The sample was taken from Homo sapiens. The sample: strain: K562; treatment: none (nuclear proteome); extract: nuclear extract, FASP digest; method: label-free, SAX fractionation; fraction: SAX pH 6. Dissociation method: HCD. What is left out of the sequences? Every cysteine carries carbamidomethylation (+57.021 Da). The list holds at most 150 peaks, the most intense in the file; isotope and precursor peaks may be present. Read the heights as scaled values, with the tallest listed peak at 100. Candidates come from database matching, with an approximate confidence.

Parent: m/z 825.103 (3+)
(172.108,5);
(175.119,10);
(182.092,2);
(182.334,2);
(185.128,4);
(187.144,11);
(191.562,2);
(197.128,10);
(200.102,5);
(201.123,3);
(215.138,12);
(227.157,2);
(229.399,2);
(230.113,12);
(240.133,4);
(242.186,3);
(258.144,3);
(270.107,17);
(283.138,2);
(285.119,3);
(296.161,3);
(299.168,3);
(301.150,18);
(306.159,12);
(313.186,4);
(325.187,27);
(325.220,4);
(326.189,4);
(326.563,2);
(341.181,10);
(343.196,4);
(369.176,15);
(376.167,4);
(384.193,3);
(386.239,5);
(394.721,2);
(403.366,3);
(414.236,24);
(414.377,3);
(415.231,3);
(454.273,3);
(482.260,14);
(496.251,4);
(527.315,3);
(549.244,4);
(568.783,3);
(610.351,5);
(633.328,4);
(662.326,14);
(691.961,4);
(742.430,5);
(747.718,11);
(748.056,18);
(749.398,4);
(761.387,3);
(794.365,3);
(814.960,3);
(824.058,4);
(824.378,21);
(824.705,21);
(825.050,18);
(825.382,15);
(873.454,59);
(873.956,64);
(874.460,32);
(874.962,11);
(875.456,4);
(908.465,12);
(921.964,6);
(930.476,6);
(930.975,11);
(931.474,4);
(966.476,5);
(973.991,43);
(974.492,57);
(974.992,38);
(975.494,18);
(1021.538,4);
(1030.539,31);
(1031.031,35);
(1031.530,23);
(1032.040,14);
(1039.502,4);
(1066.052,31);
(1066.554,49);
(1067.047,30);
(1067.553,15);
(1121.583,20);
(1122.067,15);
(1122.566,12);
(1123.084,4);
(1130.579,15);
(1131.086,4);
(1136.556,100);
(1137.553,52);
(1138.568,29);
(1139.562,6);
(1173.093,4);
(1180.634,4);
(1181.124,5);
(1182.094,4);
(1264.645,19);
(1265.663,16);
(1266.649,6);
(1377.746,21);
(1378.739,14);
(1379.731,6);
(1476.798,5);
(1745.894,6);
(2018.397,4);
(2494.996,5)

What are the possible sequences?
ITQALSNPGDVIKPMFVINEMR (almost certain)

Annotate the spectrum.
- 175.119: y1 +R
- 306.159: y2 +M
- 549.244: y4 +NE
- 662.326: y5 +I
- 761.387: y6 +V
- 908.465: y7 +F
- 1039.502: y8 +M
- 1136.556: y9 +P
- 568.783: y9++
- 1264.645: y10 +K
- 1377.746: y11 +I
- 1476.798: y12 +V
- 1745.894: y15 +PGD
- 873.454: y15++
- 930.476: y16++ +N
- 973.991: y17++ +S
- 1030.539: y18++ +L
- 1066.052: y19++ +A
- 215.138: b2 +IT
- 343.196: b3 +Q
- 414.236: b4 +A
- 527.315: b5 +L
- 921.964: y16-NH3++
- 1021.538: y18-H2O++
- 197.128: b2-H2O
- 325.187: b3-H2O
- 187.144: a2
- 386.239: a4
- 172.108: int. QA-CO
- 185.128: int. AL
- 200.102: int. QA
- 201.123: int. LS
- 230.113: int. TQ
- 242.186: int. IK
- 270.107: int. PGD
- 283.138: int. TQA-H2O
- 301.150: int. TQA
- 313.186: int. QAL
- 369.176: int. PGDV
- 376.167: int. PMF
- 482.260: int. PGDVI
- 610.351: int. PGDVIK
- 326.189: b3-H2O M+1
- 873.956: y15++ M+1
- 874.460: y15++ M+2
- 874.962: y15++ M+3
- 930.975: y16++ M+1
- 931.474: y16++ M+2
- 974.492: y17++ M+1
- 974.992: y17++ M+2
- 975.494: y17++ M+3
- 1066.554: y19++ M+1
- 1067.047: y19++ M+2
- 1067.553: y19++ M+3
- 1137.553: y9 M+1
- 1378.739: y11 M+1
- 1379.731: y11 M+2

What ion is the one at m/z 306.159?
Ion: y2. m/z: 306.159. Corresponds to the last 2 residues (MR), charge 1+.

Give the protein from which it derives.
Ubiquitin carboxyl-terminal hydrolase 42 (USP42, Q9H9J4), residues 163 to 184.